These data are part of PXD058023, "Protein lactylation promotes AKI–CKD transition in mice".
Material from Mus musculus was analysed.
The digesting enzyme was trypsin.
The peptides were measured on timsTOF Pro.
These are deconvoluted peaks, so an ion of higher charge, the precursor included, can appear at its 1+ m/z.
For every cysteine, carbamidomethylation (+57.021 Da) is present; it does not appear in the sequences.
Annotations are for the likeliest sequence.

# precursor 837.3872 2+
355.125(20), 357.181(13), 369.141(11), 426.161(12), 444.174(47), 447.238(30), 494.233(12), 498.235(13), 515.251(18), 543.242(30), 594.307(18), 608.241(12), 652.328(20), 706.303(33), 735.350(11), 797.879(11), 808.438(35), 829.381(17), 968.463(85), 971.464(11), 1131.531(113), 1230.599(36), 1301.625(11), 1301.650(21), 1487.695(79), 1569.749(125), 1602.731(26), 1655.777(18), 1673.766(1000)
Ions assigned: 447.238 -> y3; 594.307 -> y4; 808.438 -> y5; 968.463 -> y6; 1131.531 -> y7; 1230.599 -> y8; 1301.625 -> y9; 1487.695 -> y11; 1602.731 -> y12; 444.174 -> b5; 543.242 -> b6; 706.303 -> b7; 735.350 -> y11-H2O++; 355.125 -> b4-H2O; 426.161 -> b5-H2O; 1673.766 -> precursor
Potential peptides: {"ADGEAVYCK(+86.04)FHYK": 0.90}
Modifications: hydroxyisobutyrylation on K9; Elemental formula: C76H108N18O23S; Theoretical neutral mass: 1672.7555 Da; Explained intensity: 84%; Protein: Catalase (Cat, P24270); Termini: one end was not made by the enzyme; Order not shown by the fragments: G3-E4, H11-K13